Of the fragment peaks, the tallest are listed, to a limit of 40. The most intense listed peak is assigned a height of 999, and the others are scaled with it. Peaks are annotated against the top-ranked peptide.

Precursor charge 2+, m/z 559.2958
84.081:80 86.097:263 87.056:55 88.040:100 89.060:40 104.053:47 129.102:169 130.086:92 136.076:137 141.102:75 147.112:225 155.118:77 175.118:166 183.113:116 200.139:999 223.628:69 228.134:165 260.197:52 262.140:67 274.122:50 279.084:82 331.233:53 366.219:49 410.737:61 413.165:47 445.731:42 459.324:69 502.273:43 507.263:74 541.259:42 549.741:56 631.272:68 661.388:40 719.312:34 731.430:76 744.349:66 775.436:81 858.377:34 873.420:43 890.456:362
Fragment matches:
147.112,y1
260.197,y2
331.233,y3
459.324,y4
661.388,y6
775.436,y7
890.456,y8
445.731,y8^2
502.273,y9^2
228.134,b2
129.102,y1-H2O
130.086,y1-NH3
87.056,a1
200.139,a2
84.081,Imm-K-NH3
86.097,Imm-L/I
88.040,Imm-D
Interpretation: NIDNSDKAIK
Chance of being right: 0.99
Runners-up: none close
Modifications: none; Molecular formula: C46H80N14O18; Calculated monoisotopic mass: 1116.5775 Da; Error: -0.4 ppm; Bonds covered: 8 of 9; Organism: Mus musculus; Observed mass: 1116.577 Da; Stretches of unproven order: S5-D6

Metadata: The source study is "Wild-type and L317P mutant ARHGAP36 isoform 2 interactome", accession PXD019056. The sample was prepared from Mus musculus. Conditions of this sample: strain: NIH-3T3; material: fibroblast cells; treatment: retroviral transduction of ARHGAP36-LAP; time: 24 hours after transduction; medium: DMEM with 10% calf serum; extract: LAP tandem affinity purification (anti-GFP and S-protein beads), on-bead digest. Peptides were generated by digestion with trypsin.